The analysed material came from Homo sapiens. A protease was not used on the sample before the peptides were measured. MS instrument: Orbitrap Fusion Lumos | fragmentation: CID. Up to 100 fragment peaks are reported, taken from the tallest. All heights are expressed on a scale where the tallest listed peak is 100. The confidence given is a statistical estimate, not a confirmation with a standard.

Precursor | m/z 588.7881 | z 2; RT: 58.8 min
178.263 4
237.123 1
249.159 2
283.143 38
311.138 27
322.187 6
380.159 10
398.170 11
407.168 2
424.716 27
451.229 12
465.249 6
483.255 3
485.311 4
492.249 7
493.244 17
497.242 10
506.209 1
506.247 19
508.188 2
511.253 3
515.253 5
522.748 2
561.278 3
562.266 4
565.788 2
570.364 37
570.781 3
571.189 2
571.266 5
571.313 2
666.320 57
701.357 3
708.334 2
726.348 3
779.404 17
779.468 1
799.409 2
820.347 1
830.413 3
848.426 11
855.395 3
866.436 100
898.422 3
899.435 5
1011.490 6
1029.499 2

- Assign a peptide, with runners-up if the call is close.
  FYSISQERF
Match confidence: firm, 99%
Also possible: nothing close

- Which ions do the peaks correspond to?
  y2 = 322.187, y3 = 451.229, y5 = 666.320, y6 = 779.404, y7 = 866.436, y8 = 1029.499, y8++ = 515.253, b2 = 311.138, b3 = 398.170, b4 = 511.253, b6 = 726.348, b7 = 855.395, b8 = 1011.490, b8++ = 506.247, y4-H2O = 561.278, y4-NH3 = 562.266, y7-H2O = 848.426, y7-H2O++ = 424.716, b3-H2O = 380.159, b4-H2O = 493.244, b6-H2O = 708.334, b8-H2O++ = 497.242, a2 = 283.143

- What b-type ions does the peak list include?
  b2, b3, b4, b6, b7 and b8.